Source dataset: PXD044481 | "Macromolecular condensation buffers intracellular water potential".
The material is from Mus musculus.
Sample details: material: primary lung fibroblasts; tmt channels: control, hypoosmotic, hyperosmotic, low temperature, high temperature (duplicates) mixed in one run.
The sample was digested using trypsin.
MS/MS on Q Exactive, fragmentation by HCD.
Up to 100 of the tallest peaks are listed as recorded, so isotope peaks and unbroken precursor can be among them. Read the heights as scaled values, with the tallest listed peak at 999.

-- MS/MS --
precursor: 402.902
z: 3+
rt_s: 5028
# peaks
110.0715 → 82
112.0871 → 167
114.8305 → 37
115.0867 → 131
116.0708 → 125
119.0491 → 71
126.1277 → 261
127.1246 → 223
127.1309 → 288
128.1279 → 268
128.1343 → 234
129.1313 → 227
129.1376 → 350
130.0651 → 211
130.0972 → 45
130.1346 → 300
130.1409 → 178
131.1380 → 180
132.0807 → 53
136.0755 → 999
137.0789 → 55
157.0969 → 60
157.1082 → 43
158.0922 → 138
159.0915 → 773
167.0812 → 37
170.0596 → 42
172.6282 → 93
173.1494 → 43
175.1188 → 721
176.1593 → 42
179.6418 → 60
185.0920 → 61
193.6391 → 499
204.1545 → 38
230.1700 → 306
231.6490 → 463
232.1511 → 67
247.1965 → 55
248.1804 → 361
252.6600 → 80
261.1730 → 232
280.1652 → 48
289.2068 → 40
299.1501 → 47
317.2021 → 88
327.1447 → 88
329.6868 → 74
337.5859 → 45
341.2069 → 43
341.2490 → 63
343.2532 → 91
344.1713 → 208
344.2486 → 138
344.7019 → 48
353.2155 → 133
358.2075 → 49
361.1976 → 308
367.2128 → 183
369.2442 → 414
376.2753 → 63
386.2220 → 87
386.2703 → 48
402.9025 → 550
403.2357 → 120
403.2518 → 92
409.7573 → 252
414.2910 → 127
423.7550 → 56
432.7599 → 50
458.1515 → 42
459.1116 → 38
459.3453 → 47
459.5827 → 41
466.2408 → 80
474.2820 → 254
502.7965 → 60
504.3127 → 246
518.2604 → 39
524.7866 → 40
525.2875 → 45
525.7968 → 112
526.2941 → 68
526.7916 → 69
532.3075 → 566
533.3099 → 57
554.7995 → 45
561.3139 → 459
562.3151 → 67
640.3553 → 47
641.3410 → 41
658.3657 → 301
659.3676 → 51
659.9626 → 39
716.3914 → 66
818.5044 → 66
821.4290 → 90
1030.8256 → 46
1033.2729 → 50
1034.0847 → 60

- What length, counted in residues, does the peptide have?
  7 residues long.

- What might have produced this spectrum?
  (tmt)-RYPSLWR
Probability: 0.99
Also possible: nothing close

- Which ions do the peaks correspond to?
  112.0871 -> immonium R-NH3, 126.1277 -> reporter ion, 127.1246 -> reporter ion, 127.1309 -> reporter ion, 128.1279 -> reporter ion, 128.1343 -> reporter ion, 129.1313 -> reporter ion, 129.1376 -> reporter ion, 130.1346 -> reporter ion, 130.1409 -> reporter ion, 131.1380 -> reporter ion, 136.0755 -> immonium Y, 137.0789 -> immonium Y isotope, 157.0969 -> internal PS-CO, 157.1082 -> y1-H2O, 158.0922 -> y1-NH3, 159.0915 -> immonium W, 167.0812 -> internal PS-H2O, 175.1188 -> y1, 185.0920 -> internal PS, 193.6391 -> b1^2, 230.1700 -> cleaved tag, 329.6868 -> y5^2, 344.1713 -> y2-NH3, 358.2075 -> b4-H2O^2, 361.1976 -> y2, 367.2128 -> b4^2, 386.2703 -> b1, 402.9025 -> precursor^3, 403.2357 -> precursor^3 isotope, 423.7550 -> b5^2, 474.2820 -> y3, 532.3075 -> b2-NH3, 533.3099 -> b2-NH3 isotope, 561.3139 -> y4, 562.3151 -> y4 isotope, 640.3553 -> y5-H2O, 641.3410 -> y5-NH3, 658.3657 -> y5, 659.3676 -> y5 isotope, 716.3914 -> b4-NH3, 821.4290 -> y6

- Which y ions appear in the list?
  y1, y2, y3, y4, y5 and y6.

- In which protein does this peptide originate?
  SWI/SNF-related matrix-associated actin-dependent regulator of chromatin subfamily B member 1 (Smarcb1, Q9Z0H3), residues 46 to 52.

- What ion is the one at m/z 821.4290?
  m/z 821.4290: y6, the last 6 residues (YPSLWR), charge 1+.

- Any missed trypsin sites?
  The count is 1, after R1.